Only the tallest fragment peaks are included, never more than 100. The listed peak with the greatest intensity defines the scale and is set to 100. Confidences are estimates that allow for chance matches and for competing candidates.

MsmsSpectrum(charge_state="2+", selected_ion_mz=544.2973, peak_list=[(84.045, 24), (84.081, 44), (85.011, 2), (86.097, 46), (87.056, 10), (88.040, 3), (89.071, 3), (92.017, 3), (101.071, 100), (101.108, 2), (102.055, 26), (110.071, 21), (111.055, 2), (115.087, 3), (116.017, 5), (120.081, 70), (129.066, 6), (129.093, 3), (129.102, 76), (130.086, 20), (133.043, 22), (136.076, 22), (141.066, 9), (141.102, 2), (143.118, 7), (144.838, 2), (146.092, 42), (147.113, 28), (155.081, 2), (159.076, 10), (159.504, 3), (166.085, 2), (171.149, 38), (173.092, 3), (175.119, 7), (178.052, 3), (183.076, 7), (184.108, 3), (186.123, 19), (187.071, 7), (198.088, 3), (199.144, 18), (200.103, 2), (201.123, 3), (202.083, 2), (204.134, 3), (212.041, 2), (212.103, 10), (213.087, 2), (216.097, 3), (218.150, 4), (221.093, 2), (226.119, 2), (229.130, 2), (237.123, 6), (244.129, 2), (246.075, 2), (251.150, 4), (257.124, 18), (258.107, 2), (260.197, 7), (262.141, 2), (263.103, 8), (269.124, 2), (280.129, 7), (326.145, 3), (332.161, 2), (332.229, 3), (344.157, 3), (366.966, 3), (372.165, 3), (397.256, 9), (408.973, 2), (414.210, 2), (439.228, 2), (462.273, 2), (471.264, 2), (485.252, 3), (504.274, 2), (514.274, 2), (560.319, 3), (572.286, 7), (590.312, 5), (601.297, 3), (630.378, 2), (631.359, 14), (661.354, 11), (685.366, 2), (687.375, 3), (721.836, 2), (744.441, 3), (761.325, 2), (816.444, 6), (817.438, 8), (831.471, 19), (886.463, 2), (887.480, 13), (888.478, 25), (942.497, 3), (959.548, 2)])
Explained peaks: a1 = 101.071, y1-H2O = 129.102, L/I immonium = 86.097, K-NH3 immonium = 84.081, y1 = 147.113, Q-NH3 immonium = 84.045, Y immonium = 136.076, H immonium = 110.071, y1-NH3 = 130.086, y7 = 831.471, b2 = 257.124, y5 = 631.359, y3 = 397.256, y2 = 260.197, b1 = 129.066, b3 = 344.157, y6 = 744.441, y8-NH3 = 942.497, int(IAYH) = 485.252, y4 = 560.319, b3-H2O = 326.145, int(AYH) = 372.165, b4-H2O = 439.228, y8-H2O^2 = 471.264, a2 = 229.130, K immonium = 101.108
Top candidate: (+57.02)-AQSIAYHLK, 0.90
Molecular formula: C49H78N14O14
Theoretical neutral mass: 1086.5822 Da
Bond coverage: 8 of 8
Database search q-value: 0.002
Protein: SPARC-like protein 1 (SPARCL1, Q14515)
Taxon: Homo sapiens
Stretches of unproven order: none

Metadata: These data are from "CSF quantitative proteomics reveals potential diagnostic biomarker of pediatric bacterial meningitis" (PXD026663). The sample was obtained from Homo sapiens. Conditions of this sample: material: cerebrospinal fluid. Cleavage enzyme: trypsin. Instrument = Q Exactive. Fragment peaks have been charge-reduced to 1+ wherever their charge could be determined.